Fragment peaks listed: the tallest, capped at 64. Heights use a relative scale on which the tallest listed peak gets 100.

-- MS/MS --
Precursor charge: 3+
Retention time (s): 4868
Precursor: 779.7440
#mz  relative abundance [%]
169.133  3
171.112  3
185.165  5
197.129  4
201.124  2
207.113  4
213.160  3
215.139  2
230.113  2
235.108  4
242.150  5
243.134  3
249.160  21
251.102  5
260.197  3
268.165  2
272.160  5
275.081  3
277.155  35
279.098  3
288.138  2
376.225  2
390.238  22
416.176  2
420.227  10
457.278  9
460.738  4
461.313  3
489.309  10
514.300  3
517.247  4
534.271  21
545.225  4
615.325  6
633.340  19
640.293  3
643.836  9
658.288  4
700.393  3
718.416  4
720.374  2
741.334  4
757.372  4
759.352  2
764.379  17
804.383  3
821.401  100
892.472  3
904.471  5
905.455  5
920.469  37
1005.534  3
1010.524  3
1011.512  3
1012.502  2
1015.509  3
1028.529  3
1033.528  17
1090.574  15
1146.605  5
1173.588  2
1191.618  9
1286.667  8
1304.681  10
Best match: IYLVTQGEELTGLVGMVNC[Carbamidomethyl]LK
Posterior probability: 99%
Close rivals: n/a
Chemical formula: C103H173N25O32S2; Theoretical neutral mass: 2336.2120 Da; Mass error: -0.8 ppm; Cleavages seen: 16 of 20; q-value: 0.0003; Source protein: Fatty acid synthase (PSYICH_LOCUS15116, A0A9P0DBQ1); Protein's organism: Psylliodes chrysocephalus; Observed mass: 2336.210 Da; Stretches of unproven order: I1-Y2, T5-Q6, G7-E8, L20-K21
Marked peaks: 821.401 -> y7; 920.469 -> y8; 277.155 -> b2; 390.238 -> b3; 249.160 -> a2; 534.271 -> y4; 633.340 -> y5; 1033.528 -> b9; 764.379 -> y6; 1090.574 -> y10; 489.309 -> b4; 1304.681 -> b12; 420.227 -> y3; 1191.618 -> y11; 1286.667 -> b12-18; 1146.605 -> b10; 904.471 -> b8; 272.160 -> internal LTG; 185.165 -> internal LV-28; 718.416 -> b6; 197.129 -> internal LT-18; 517.247 -> y4-17; 460.738 -> y8(2+); 461.313 -> a4; 260.197 -> y2; 213.160 -> internal LV; 171.112 -> internal GL; 275.081 -> internal NC[Carbamidomethyl]; 1015.509 -> b9-18; 243.134 -> internal EL; 230.113 -> internal TQ; 416.176 -> internal TQGE; 215.139 -> internal LT; 376.225 -> internal YLV; 201.124 -> internal VT; 288.138 -> internal VGM

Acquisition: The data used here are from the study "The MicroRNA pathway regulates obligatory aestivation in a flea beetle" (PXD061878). Taxon: Psylliodes chrysocephalus. Whole bodies of four females pooled, urea/thiourea extraction, chloroform/methanol precipitation, trypsin digestion in RapiGest, C18 StageTip cleanup; nano-LC reversed phase on Q Exactive HF, data-dependent top-10 HCD, label-free quantification in MaxQuant. Sample details: material: whole body, adult females (pool of 4). enzyme=trypsin. The fragmentation method was HCD.